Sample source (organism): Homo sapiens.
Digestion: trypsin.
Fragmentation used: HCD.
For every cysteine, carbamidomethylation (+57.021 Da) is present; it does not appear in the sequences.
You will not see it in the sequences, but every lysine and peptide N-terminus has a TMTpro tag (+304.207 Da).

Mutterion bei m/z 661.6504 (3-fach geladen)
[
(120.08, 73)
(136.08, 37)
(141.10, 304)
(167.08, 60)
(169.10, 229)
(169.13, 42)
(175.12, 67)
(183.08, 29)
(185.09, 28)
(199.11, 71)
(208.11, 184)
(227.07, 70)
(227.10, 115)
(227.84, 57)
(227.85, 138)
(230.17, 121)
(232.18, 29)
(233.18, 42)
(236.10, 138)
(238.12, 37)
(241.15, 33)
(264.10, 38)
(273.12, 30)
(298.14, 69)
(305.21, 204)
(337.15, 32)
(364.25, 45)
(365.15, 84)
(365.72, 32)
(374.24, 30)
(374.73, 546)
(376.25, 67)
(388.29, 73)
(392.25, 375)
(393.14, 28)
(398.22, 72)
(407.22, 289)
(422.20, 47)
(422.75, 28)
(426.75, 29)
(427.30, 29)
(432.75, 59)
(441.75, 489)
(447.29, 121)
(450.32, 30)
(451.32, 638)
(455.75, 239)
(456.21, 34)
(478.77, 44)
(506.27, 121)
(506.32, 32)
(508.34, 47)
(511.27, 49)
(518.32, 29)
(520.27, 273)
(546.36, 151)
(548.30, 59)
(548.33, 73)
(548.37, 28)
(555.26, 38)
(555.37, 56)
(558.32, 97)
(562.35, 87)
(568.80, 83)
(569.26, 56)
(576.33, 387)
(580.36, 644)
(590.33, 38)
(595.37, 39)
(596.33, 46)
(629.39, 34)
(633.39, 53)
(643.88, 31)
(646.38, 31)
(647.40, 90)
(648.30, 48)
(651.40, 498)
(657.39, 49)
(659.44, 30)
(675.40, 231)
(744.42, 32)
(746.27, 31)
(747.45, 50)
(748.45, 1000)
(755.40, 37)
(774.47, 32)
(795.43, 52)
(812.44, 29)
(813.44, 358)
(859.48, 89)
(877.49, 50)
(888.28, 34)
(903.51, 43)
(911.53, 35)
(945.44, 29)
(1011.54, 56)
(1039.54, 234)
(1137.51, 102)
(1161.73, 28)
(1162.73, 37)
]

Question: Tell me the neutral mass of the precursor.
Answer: Applying (m/z − 1.00728) × 3 yields 1981.929 Da.

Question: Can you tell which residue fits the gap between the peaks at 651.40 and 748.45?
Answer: The interval measures 97.05 and matches proline (P), residue mass 97.05.

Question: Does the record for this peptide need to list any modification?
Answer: Modified: yes (phosphorylation on S5 and phosphorylation on S6).

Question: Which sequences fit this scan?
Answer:
* SPSVS[+79.9663]S[+79.9663]PEPAEK [99%]

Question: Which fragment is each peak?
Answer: int PA-CO at 141.10; int PS-H2O at 167.08; int PA at 169.10; int PS at 185.09; int PE-CO at 199.11; int PE at 227.10; int EPA at 298.14; intact tag at 305.21; a1 at 364.25; y4-H2O(2+) at 365.72; y4(2+) at 374.73; b1 at 392.25; y1 at 451.32; y6-H2O(2+) at 478.77; a3 at 548.33; b3-H2O at 558.32; y2-H2O at 562.35; b3 at 576.33; y2 at 580.36; y3-H2O at 633.39; a4 at 647.40; y3 at 651.40; b4-H2O at 657.39; b4 at 675.40; b5-H3PO4 at 744.42; y4 at 748.45; y5-H2O at 859.48; y5 at 877.49; b8-H3PO4 at 1137.51

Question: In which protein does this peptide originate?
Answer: Serine/arginine repetitive matrix protein 2 (SRRM2, Q9UQ35), residues 1727 to 1738.

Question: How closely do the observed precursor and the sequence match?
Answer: Error in ppm: -0.1 (calculated m/z 661.6505).